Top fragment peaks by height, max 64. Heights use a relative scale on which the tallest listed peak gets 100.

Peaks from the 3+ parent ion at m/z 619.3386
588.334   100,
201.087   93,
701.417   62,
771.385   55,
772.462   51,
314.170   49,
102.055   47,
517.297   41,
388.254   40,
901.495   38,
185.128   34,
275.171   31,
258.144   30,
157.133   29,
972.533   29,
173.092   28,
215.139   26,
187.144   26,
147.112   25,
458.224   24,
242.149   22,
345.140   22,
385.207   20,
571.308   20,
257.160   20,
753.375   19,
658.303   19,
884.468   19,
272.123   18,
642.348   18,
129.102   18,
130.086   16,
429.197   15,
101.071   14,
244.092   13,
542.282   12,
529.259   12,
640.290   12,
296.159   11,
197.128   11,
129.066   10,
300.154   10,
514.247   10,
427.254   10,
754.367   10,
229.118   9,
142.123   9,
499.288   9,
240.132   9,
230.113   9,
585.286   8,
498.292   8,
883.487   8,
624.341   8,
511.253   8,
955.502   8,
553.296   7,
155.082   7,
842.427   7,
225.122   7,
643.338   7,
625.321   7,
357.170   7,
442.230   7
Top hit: ITQDLAELAEAIAELQK [secure, 99%]
Elemental formula: C81H138N20O29; Calculated mass: 1854.9939 Da; Bonds covered: 14 of 16; Protein match: Uncharacterized protein (PCOR1329_LOCUS36594, A0ABN9T9V7); Protein positions: 188-204; Precursor neutral mass: 1854.994 Da
Ions assigned:
mz,ion
588.334,y5+
201.087,internal-AE
701.417,y6+
771.385,b7+
772.462,y7+
314.170,internal-LAE
102.055,immonium E
517.297,y4+
388.254,y3+
901.495,y8+
185.128,internal-LA
275.171,y2+
258.144,y2-NH3+
157.133,internal-LA-CO
972.533,y9+
173.092,internal-AE-CO
215.139,b2+
187.144,a2+
147.112,y1+
458.224,b4+
242.149,internal-LQ
345.140,internal-TQD
385.207,internal-AELA
571.308,b5+
257.160,y2-H2O+
753.375,b7-H2O+
884.468,b8+
272.123,internal-AEA
642.348,b6+
129.102,y1-H2O+
130.086,y1-NH3+
429.197,internal-DLAE
101.071,immonium Q
244.092,internal-QD
296.159,internal-LAE-H2O
197.128,b2-H2O+
300.154,internal-DLA
427.254,internal-LAEL
754.367,b7-NH3+
229.118,internal-DL
499.288,y4-H2O+
230.113,internal-TQ
883.487,y8-H2O+
955.502,b9+
553.296,b5-H2O+
625.321,b6-NH3+
442.230,internal-AELQ

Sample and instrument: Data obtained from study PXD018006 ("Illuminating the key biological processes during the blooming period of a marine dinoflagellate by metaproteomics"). Material from Prorocentrum donghaiense was analysed. Sample details: material: cells (field phytoplankton); setting: coastal sea, dinoflagellate bloom area; extract: tryptic peptides, high-pH reversed-phase fraction. Protease used: trypsin. Note that the data were acquired on Q Exactive HF with HCD fragmentation.